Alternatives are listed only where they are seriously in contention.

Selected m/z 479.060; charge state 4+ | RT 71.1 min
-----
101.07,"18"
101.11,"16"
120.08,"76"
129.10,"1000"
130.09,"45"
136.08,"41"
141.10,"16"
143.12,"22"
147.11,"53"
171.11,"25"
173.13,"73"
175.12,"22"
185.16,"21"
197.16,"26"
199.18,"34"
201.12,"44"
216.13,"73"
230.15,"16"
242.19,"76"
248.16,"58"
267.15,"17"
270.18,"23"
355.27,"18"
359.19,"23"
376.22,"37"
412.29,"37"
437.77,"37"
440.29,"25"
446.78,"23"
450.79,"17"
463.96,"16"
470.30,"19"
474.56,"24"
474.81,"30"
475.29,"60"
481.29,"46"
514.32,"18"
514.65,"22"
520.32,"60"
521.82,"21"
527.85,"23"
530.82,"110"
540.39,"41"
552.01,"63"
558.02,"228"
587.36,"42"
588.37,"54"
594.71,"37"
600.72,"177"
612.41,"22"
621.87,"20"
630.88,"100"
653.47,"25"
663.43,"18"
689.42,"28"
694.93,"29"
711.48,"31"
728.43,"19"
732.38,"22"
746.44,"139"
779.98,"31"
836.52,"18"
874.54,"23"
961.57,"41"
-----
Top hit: IKLGIKSLVSKGTLVQTK
P(correct): 0.50
Other possibilities: IKLGLKSLVSKGTLVQTK (0.50)
The I/L forms fit the peaks equally well.
Measured neutral mass: 1912.211 Da
Peak assignments, taking the likeliest candidate: y1-H2O (129.10), y16(3+) (558.02), y17(3+) (600.72), y7 (746.44), y10(2+) (530.82), y12(2+) (630.88), b2 (242.19), KS internal (216.13), SL-CO internal (173.13), y15(3+) (520.32), y4 (475.29), y2 (248.16), y5 (588.37), y1 (147.11), y9(2+) (481.29), y1-NH3 (130.09), SL internal (201.12), y11(2+) (587.36), y9 (961.57), b4 (412.29), y3 (376.22), y8(2+) (437.77), y15(2+) (779.98), precursor-NH3(4+) (474.81), y13(2+) (694.93), y6 (689.42), b6 (653.47), LG internal (171.11), precursor-H2O(4+) (474.56), y3-NH3 (359.19), y8 (874.54), LG-CO internal (143.12), y10-H2O(2+) (521.82), y12-H2O(2+) (621.87), y7-H2O (728.43), y16(2+) (836.52), Q immonium (101.07), b13(2+) (663.43), b3 (355.27), y17(4+) (450.79), y2-H2O (230.15), K immonium (101.11)

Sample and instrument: Sample organism: Homo sapiens. Enzymatic digestion was performed using trypsin. The technique used to fragment the peptides was HCD.